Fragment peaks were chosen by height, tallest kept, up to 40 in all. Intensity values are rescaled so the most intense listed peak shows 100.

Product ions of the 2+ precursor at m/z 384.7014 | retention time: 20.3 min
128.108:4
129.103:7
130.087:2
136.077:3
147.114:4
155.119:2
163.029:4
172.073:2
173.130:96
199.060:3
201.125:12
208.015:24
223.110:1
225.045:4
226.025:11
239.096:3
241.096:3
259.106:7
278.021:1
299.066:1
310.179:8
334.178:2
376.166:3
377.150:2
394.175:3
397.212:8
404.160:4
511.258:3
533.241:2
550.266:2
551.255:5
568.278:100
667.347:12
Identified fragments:
| m/z | ion |
|---|---|
| 568.28 | y5 |
| 173.13 | a2 |
| 667.35 | y6 |
| 201.13 | b2 |
| 397.21 | y3 |
| 310.18 | y2 |
| 129.10 | y1-H2O |
| 259.11 | internal GNS |
| 551.26 | y5-NH3 |
| 147.11 | y1 |
| 241.10 | internal GNS-H2O |
| 511.26 | y4 |
| 136.08 | imm(Y) |
| 550.27 | y5-H2O |
| 130.09 | y1-NH3 |
| 334.18 | y6^2+ |
| 172.07 | internal GN |
Sequence: TVGNSYK
Est. probability: 99%
Also possible: none close
Elemental formula: C33H53N9O12; Calculated mass: 767.3814 Da; Explained intensity: 79%; Cleavages seen: 6 of 6; Species: Homo sapiens; Order not shown by the fragments: none

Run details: The analysed material came from Homo sapiens. Method used for fragmentation: HCD.